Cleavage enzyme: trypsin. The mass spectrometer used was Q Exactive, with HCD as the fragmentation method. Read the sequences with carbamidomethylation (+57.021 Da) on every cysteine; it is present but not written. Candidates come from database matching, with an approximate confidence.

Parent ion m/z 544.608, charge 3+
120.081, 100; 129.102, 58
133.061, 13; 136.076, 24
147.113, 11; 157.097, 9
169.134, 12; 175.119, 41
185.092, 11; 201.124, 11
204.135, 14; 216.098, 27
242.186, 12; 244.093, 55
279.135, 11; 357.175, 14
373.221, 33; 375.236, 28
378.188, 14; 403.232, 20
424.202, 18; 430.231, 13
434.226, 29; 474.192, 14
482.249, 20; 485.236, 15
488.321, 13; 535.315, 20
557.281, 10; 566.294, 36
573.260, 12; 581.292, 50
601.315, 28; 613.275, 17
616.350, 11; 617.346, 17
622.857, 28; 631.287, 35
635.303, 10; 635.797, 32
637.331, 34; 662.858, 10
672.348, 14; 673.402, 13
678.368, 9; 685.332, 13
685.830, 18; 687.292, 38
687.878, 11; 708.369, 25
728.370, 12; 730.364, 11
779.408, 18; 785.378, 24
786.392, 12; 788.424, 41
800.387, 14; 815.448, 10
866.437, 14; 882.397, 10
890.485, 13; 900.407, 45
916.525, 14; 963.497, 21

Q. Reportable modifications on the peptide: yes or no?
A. No, nothing to report.

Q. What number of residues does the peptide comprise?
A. Number of residues: 15.

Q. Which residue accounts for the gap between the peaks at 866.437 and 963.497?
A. A gap of 97.060 fits proline (P), residue mass 97.053.

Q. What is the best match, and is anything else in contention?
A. DQIQPSPSAAAYVER, near certain, 99%

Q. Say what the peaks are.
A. y1 (175.12) | y3 (403.23) | y4 (566.29) | y5 (637.33) | y6 (708.37) | y7 (779.41) | y8 (866.44) | y9 (963.50) | y9^2 (482.25) | b2 (244.09) | b3 (357.18) | b4 (485.24) | a2 (216.10) | Y immonium (136.08)

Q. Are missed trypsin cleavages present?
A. No missed sites.

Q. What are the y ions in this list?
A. y1, y3, y4, y5, y6, y7, y8 and y9.